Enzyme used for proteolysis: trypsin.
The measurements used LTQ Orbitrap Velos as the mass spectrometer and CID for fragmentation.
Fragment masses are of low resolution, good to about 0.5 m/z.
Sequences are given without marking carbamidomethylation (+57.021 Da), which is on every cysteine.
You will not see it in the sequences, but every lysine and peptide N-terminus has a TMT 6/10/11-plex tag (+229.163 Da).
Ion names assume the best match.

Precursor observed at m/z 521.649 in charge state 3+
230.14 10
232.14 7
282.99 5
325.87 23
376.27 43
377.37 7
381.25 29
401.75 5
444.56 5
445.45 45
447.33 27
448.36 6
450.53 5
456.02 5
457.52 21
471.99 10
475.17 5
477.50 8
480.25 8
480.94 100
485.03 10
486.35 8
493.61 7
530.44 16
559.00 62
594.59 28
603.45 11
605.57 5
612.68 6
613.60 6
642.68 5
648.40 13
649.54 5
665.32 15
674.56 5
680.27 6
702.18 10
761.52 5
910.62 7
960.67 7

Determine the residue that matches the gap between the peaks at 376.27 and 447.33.
The two peaks differ by 71.06; this matches alanine (A), residue mass 71.04.

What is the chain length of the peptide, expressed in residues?
Its length is 11 residues.

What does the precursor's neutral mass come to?
The value is 1561.925 Da, the product of (m/z − 1.00728) and 3.

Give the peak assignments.
m/z 376.27: y1 +K
m/z 447.33: y2 +A
m/z 603.45: y4 +VG
m/z 674.56: y5 +A
m/z 401.75: y6++ +Q
m/z 648.40: b4
m/z 761.52: b5 +L
m/z 381.25: b5++
m/z 445.45: b6++ +Q
m/z 960.67: b7 +A
m/z 480.94: b7++
m/z 530.44: b8++ +V
m/z 559.00: b9++ +G
m/z 594.59: b10++ +A
m/z 486.35: y3-H2O
m/z 471.99: b7-H2O++
m/z 649.54: b4 13C

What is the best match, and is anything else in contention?
* FAEALQAVGAK, probability 0.99

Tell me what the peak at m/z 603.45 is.
The ion at m/z 603.45 is y4, corresponding to the last 4 residues (VGAK), charge 1+.

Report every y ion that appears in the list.
y1, y2, y4, y5 and y6.